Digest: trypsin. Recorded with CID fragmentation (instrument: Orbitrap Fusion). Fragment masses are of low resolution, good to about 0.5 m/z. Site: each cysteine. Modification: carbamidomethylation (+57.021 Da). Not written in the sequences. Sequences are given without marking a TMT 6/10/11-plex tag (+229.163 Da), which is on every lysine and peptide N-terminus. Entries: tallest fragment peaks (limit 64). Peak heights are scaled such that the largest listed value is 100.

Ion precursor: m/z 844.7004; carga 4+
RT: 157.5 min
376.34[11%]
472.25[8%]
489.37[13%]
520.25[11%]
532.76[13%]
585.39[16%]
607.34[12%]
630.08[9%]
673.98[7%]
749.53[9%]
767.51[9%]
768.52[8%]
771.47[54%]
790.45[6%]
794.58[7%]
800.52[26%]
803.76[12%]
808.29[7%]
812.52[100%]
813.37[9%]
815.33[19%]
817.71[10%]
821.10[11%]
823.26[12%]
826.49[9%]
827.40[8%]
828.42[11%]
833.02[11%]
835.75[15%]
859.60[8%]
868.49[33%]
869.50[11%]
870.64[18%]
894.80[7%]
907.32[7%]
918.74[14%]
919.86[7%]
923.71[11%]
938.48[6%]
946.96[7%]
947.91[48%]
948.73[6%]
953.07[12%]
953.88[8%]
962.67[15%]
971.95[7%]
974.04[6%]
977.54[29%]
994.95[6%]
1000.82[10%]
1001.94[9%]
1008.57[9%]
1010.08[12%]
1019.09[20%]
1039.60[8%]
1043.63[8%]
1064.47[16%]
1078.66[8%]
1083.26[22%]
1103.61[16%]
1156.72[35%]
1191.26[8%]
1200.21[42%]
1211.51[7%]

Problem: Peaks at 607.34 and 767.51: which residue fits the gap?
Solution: Measured gap 160.17 versus residue mass 160.03: a match to cysteine (C) with carbamidomethylation.

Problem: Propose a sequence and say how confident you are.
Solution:
  TCAPLAVLQGHSASITSLQFSPLCSGSK, almost certain

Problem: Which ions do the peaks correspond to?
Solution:
376.34 y1+
489.37 y7++
520.25 y3+
532.76 y8++
607.34 y4+
767.51 y5+
821.10 y13++
859.60 b15-H2O++
868.49 b15++
962.67 b17++ or y26+++
977.54 y7+
1019.09 b18++
1064.47 y8+
1083.26 b19++
1156.72 b20++
1191.26 b21-H2O++
1200.21 b21++
1211.51 y9+

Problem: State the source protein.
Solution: PH-interacting protein (PHIP, Q8WWQ0), residues 256 to 283.